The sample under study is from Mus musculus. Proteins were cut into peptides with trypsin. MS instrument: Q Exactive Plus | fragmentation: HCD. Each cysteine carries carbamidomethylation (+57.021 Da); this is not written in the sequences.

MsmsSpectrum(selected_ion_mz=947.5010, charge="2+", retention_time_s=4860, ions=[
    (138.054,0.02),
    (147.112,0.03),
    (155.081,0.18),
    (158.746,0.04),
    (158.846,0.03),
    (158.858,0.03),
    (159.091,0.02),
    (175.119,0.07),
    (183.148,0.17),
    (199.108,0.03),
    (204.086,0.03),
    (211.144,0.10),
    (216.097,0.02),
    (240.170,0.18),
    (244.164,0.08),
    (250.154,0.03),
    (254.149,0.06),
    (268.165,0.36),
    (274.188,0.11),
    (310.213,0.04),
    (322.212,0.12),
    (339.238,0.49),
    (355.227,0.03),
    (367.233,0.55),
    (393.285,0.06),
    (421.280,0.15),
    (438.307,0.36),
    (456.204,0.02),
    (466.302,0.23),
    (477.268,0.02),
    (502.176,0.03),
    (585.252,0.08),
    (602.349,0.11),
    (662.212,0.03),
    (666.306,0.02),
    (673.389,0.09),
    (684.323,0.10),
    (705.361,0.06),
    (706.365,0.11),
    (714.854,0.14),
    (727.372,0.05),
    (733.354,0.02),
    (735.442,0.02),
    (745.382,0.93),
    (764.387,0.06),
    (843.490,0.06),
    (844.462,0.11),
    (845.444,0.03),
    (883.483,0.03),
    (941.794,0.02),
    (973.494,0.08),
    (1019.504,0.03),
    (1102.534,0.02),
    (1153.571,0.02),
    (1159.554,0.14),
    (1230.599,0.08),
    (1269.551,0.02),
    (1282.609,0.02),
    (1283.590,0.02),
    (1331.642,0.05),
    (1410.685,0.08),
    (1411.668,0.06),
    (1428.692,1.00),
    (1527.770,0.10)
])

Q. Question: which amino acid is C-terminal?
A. Lysine, K.

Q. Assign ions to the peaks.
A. 147.112 is y1, 155.081 is b2, 183.148 is internal PI-CO, 199.108 is internal PT, 211.144 is internal PI, 240.170 is a3, 250.154 is b3-H2O, 254.149 is internal VPG, 268.165 is b3, 310.213 is internal PIV, 339.238 is a4, 367.233 is b4, 438.307 is a5, 466.302 is b5, 477.268 is y5, 585.252 is internal PTAGEE, 714.854 is y15++, 727.372 is y8-H2O, 735.442 is b8, 745.382 is y8, 764.387 is y16++, 844.462 is y9, 973.494 is y10, 1102.534 is y11, 1159.554 is y12, 1230.599 is y13, 1331.642 is y14, 1410.685 is y15-H2O, 1411.668 is y15-NH3, 1428.692 is y15, 1527.770 is y16

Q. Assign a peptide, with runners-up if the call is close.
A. GPIVVPTAGEEVPGNSGSVK 0.99

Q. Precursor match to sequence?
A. Referenced to the computed m/z of 947.4995, the error is +1.6 ppm.

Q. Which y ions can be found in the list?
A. y1, y5, y8, y9, y10, y11, y12, y13, y14, y15 and y16.

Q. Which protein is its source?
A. Cytosolic carboxypeptidase 1 (Agtpbp1, Q641K1), residues 454 to 473.